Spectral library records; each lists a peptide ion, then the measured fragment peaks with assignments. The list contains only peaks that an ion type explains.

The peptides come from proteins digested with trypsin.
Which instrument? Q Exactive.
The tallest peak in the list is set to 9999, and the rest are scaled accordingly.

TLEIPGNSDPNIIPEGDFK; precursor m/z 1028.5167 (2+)
129.102  242 y1-H2O
147.113  272 y1
155.082  318 int PG
187.144  4111 a2
197.128  518 b2-H2O
212.103  367 int PN
215.139  7841 b2
227.103  198 int PE
243.134  696 int LE
269.124  650 int PGN
294.181  1237 y2
316.186  390 a3
325.187  1238 int PNI
326.173  320 b3-H2O
344.182  6171 b3
356.158  491 int PGNS
399.150  1332 int PEGD
429.271  204 a4
438.271  548 int PNII
457.267  275 b4
466.230  715 y4
471.183  4821 int PGNSD
546.221  633 int PEGDF
674.315  654 y6-H2O
692.325  9999 y6
800.389  607 y15(2+)
800.887  735 y15(2+)+i
805.409  1889 y7
918.496  305 y8
1129.590  2854 y10
1502.712  261 y14
1581.758  304 y15-H2O
1599.764  1219 y15
Conf.: 99%

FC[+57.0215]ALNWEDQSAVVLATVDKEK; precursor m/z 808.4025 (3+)
120.081  8654 imm(F)
159.092  3007 imm(W)
201.122  2246 int TV
308.106  8696 b2
379.143  3914 b3
519.278  2434 y4
618.345  4957 y5
719.391  3786 y6
790.432  6878 y7
792.356  2386 b6
903.514  9999 y8
1002.579  3914 y9
1101.655  3607 y10
1102.659  3791 y10+i
Conf.: 99%

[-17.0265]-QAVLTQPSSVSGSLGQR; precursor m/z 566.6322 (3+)
145.061  554 int SG
157.097  977 int PS-CO
159.113  432 int SV-CO
167.082  489 int PS-H2O
175.119  1282 y1
183.076  395 b2
185.092  972 int PS
186.087  635 int GQ
187.108  374 int SV
187.144  592 int LT-CO
197.128  1105 int LT-H2O
212.103  460 int TQ-H2O
215.139  695 int LT
226.119  502 int QP
230.114  2048 int TQ
254.114  1150 int PSS-H2O
254.150  1610 a3
258.145  488 int GSL
272.124  572 int PSS
282.146  1910 b3
286.151  532 y2-NH3
325.187  936 int LTQ-H2O
343.175  537 y3-NH3
343.197  1050 int LTQ
360.199  4785 y3
367.233  1426 a4
395.228  1859 b4
436.734  394 y9-H2O(2+)
458.226  407 int PSSVS
473.284  2016 y4
478.266  2617 b5-H2O
496.277  1420 b5
537.780  1107 y11(2+)
560.315  1610 y5
592.804  2129 y12-H2O(2+)
599.326  410 y6-H2O
606.325  1191 b6-H2O
617.337  5341 y6
686.360  995 y7-H2O
704.369  9999 y7
803.439  1185 y8
890.470  2409 y9
959.493  361 y10-H2O
977.500  2156 y10
1056.547  477 y11-H2O
1074.553  4487 y11
Conf.: 99%

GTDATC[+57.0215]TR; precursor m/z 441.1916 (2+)
112.087  418 imm(R-NH3)
131.082  4480 a2
133.043  931 imm(C(cam))
141.066  4907 b2-H2O
158.092  1056 y1-NH3
159.077  3921 b2
175.119  5024 y1
187.071  632 int DA
189.087  406 int TD-CO
199.071  585 int TD-H2O
217.082  573 int TD
256.093  3791 b3-H2O
259.141  825 y2-NH3
262.086  471 int TC[+57.0215]
274.103  1599 b3
276.167  1296 y2
345.141  400 b4
353.153  561 y6-H2O(2+)
419.172  819 y3-NH3
432.188  579 p-H2O(2+)
436.197  4516 y3
537.245  7670 y4
590.273  912 y5-H2O
608.282  7240 y5
705.298  1556 y6-H2O
723.309  9999 y6
Conf.: 99%

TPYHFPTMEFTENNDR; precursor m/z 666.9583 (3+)
110.071  1210 imm(H)
120.081  9999 imm(F)
136.075  554 imm(Y)
171.113  757 a2
175.119  3449 y1
199.108  611 b2
221.128  482 int FT-CO
249.123  626 int FT
261.090  635 int ME
285.134  1161 int HF
290.146  426 y2
301.130  730 int YH
398.182  761 int PYH
404.188  752 y3
413.698  614 b7-H2O(2+)
422.704  440 b7(2+)
448.199  488 y7(2+)
471.236  665 a4
479.218  471 b8-H2O(2+)
499.230  1278 b4
501.205  895 y4-NH3
518.231  3562 y4
545.247  771 int PYHF
618.302  1050 a5
628.286  870 b5-H2O
629.265  470 y5-H2O
630.252  453 y5-NH3
646.298  2964 b5
647.271  3523 y5
731.300  553 y6-NH3
748.322  5566 y6
826.386  1092 b7-H2O
844.398  1393 b7
877.380  705 y7-H2O
895.390  3757 y7
975.444  714 b8
1006.420  644 y8-H2O
1007.417  716 y8-H2O+i
1024.432  1859 y8
1104.481  1176 b9
Conf.: 99%

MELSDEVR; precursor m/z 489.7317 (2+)
158.092  358 y1-NH3
173.129  240 int LS-CO
175.119  1944 y1
183.112  240 int LS-H2O
201.123  166 int LS
203.067  156 int SD
233.096  6728 a2
243.079  145 b2-H2O
245.077  197 int DE
257.161  520 y2-NH3
261.090  4841 b2
274.187  2976 y2
316.150  254 int LSD
332.108  607 int SDE
374.175  273 b3
385.219  202 y3-H2O
403.230  2455 y3
431.179  247 int SDEV
445.193  170 int ELSD
501.227  137 y4-NH3
518.257  1495 y4
587.279  371 y5-H2O
605.289  6020 y5
700.364  452 y6-H2O
718.374  9999 y6
829.405  1050 y7-H2O
847.415  4375 y7
Conf.: 99%